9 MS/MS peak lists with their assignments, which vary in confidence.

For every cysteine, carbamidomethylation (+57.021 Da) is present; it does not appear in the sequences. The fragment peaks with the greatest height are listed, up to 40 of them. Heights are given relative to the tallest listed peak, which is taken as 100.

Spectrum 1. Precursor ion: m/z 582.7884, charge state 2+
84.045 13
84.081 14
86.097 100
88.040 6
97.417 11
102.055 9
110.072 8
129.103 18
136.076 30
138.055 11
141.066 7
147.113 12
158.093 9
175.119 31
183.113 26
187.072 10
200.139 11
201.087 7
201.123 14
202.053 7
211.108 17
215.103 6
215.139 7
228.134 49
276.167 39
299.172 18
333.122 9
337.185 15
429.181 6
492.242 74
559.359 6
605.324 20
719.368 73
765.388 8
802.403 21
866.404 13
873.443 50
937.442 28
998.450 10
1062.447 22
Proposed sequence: LNAM[Oxidation]NISETR
Conf.: confident, 99%
Modifications: oxidation on M4
Calculated mass: 1163.5605 Da
Annotated peaks: 175.119 y1, 276.167 y2, 492.242 y4, 605.324 y5, 719.368 y6, 866.404 y7, 937.442 y8, 228.134 b2, 299.172 b3, 158.093 y1-17, 802.403 y7-64, 873.443 y8-64, 211.108 b2-17, 429.181 b4-17, 200.139 a2, 183.113 IS-18 internal, 201.123 IS internal, 333.122 NAM[Oxidation] internal, 84.045 imm. E-18, 86.097 imm. L/I, 102.055 imm. E

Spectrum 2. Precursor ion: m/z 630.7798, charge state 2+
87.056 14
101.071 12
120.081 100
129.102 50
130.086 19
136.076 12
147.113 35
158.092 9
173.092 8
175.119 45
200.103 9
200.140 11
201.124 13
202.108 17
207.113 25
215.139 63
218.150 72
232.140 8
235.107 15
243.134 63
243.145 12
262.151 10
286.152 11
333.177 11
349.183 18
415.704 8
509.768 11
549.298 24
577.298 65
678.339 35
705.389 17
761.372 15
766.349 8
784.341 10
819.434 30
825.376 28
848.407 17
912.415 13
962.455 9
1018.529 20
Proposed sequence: FSNSM[Oxidation]ESLSSR
Conf.: confident, 99%
Modifications: oxidation on M5
Calculated mass: 1259.5452 Da
Annotated peaks: 175.119 y1, 262.151 y2, 349.183 y3, 549.298 y5, 678.339 y6, 825.376 y7, 912.415 y8, 235.107 b2, 158.092 y1-17, 848.407 y8-64, 962.455 y9-64, 207.113 a2, 87.056 imm. N, 120.081 imm. F

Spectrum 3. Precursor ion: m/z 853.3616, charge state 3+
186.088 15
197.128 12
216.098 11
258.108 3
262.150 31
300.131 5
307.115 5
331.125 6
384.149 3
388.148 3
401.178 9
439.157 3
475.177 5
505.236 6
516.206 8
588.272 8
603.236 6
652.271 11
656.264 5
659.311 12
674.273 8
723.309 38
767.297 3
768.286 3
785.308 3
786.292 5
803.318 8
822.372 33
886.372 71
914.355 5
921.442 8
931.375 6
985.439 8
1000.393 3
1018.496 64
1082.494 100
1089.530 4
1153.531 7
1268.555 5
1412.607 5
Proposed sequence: GQNTDSAEQSQGSDAPVYAM[Oxidation]QDSR
Conf.: confident, 99%
Modifications: oxidation on M20
Calculated mass: 2557.0623 Da
Annotated peaks: 262.150 y2, 505.236 y4, 652.271 y5, 723.309 y6, 886.372 y7, 985.439 y8, 1082.494 y9, 1153.531 y10, 1268.555 y11, 1412.607 y13, 186.088 b2, 300.131 b3, 401.178 b4, 516.206 b5, 603.236 b6, 674.273 b7, 803.318 b8, 931.375 b9, 588.272 y5-64, 659.311 y6-64, 822.372 y7-64, 921.442 y8-64, 1018.496 y9-64, 1089.530 y10-64, 384.149 b4-17, 656.264 b7-18, 785.308 b8-18, 786.292 b8-17, 914.355 b9-17, 1000.393 b10-18, 197.128 PV internal, 216.098 NT internal, 258.108 EQ internal, 331.125 NTD internal, 388.148 QGSD internal

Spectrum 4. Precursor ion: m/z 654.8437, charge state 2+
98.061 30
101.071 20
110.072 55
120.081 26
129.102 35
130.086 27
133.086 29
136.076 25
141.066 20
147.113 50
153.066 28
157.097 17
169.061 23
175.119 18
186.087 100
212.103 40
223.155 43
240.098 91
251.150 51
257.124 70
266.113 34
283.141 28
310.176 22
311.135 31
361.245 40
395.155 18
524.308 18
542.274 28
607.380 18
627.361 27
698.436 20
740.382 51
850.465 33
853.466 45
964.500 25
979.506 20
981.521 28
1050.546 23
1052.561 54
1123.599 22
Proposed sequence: ANAAQLSETLYK
Conf.: confident, 99%
Modifications: none
Calculated mass: 1307.6721 Da
Annotated peaks: 147.113 y1, 310.176 y2, 524.308 y4, 740.382 y6, 853.466 y7, 981.521 y8, 1052.561 y9, 1123.599 y10, 186.087 b2, 257.124 b3, 129.102 y1-18, 130.086 y1-17, 964.500 y8-17, 169.061 b2-17, 240.098 b3-17, 311.135 b4-17, 101.071 imm. Q, 136.076 imm. Y

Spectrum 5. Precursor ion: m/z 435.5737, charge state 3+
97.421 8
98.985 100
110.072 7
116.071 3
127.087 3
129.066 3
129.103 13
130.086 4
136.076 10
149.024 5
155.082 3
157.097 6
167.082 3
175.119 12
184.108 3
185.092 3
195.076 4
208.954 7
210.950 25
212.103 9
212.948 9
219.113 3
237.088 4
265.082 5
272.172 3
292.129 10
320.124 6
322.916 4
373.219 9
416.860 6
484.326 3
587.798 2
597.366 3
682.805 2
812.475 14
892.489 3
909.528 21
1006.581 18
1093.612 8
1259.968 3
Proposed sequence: NPSPPPTRPVSR
Conf.: probable, 90%
Modifications: none
Calculated mass: 1303.6997 Da
Annotated peaks: 175.119 y1, 812.475 y7, 909.528 y8, 1006.581 y9, 1093.612 y10, 212.103 b2, 195.076 b2-17, 184.108 a2

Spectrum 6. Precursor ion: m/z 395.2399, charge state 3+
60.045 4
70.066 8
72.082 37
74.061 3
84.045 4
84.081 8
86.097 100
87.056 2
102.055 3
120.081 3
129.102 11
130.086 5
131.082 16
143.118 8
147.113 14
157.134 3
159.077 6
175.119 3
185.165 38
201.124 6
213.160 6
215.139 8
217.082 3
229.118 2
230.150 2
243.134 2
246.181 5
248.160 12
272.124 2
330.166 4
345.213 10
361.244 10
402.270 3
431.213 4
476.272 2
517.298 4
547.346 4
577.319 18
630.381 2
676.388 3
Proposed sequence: no peptide assigned

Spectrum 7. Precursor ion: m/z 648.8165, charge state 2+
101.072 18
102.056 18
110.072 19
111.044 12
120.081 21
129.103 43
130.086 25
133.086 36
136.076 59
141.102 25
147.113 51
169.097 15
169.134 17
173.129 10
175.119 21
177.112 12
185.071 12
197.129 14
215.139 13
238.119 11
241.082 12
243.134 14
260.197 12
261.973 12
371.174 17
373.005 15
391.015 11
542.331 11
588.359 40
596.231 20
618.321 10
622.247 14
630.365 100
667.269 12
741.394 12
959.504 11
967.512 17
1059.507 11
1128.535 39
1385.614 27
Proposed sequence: unknown

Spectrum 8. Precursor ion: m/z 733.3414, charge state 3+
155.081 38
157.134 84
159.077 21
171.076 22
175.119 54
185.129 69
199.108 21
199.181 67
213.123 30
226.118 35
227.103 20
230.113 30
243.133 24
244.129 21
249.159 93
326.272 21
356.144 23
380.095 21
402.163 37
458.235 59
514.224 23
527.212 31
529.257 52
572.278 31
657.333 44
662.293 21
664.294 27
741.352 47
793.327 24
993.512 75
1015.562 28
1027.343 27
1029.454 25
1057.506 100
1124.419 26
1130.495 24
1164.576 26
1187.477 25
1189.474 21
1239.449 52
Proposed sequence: no reliable match

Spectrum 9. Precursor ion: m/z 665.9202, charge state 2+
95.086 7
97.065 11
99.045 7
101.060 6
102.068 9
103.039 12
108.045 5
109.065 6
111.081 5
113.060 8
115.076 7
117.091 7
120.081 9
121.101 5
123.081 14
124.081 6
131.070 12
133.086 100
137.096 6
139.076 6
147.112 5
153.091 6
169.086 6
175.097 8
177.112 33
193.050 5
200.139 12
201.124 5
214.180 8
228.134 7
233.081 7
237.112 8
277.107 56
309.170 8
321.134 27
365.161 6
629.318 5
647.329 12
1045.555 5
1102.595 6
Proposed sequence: no peptide assigned

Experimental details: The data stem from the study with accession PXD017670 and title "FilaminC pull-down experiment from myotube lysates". The study's record names Homo sapiens and Mus musculus. Digestion enzyme: trypsin. Acquisition was done on Q Exactive. Fragment m/z values are singly charged equivalents where a charge could be assigned, and as recorded otherwise.